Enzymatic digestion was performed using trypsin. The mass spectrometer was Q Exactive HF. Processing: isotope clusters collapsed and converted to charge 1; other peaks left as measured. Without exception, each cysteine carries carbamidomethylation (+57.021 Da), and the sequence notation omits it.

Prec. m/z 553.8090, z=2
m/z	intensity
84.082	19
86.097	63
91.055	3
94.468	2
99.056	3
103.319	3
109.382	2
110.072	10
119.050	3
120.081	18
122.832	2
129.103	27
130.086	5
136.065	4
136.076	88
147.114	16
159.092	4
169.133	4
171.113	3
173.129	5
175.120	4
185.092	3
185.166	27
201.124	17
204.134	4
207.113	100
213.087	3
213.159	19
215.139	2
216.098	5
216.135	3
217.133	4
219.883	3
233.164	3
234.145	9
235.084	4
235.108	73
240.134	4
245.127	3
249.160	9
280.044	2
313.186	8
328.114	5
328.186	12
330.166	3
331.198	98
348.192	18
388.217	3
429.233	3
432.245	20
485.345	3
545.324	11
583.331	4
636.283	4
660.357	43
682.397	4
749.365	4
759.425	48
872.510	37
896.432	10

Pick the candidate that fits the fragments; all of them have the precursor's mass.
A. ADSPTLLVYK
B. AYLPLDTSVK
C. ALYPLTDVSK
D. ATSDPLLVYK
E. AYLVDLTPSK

Answer E: AYLVDLTPSK. b and y ions matched in the spectrum: 1 for A, 5 for B, 4 for C, 1 for D and 9 for E.

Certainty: very high, 99%
Peak labels: imm(K-NH3) (84.08) | imm(L/I) (86.10) | y1-H2O (129.10) | y1-NH3 (130.09) | imm(Y) (136.08) | y1 (147.11) | int(PS) (185.09) | int(LV-CO) (185.17) | a2 (207.11) | int(LV) (213.16) | int(LT) (215.14) | y2-H2O (216.14) | y2 (234.15) | b2 (235.11) | y3-H2O (313.19) | int(LVD) (328.19) | int(DLT) (330.17) | y3 (331.20) | b3 (348.19) | int(VDLT) (429.23) | y4 (432.25) | y6 (660.36) | y7 (759.43) | y8 (872.51)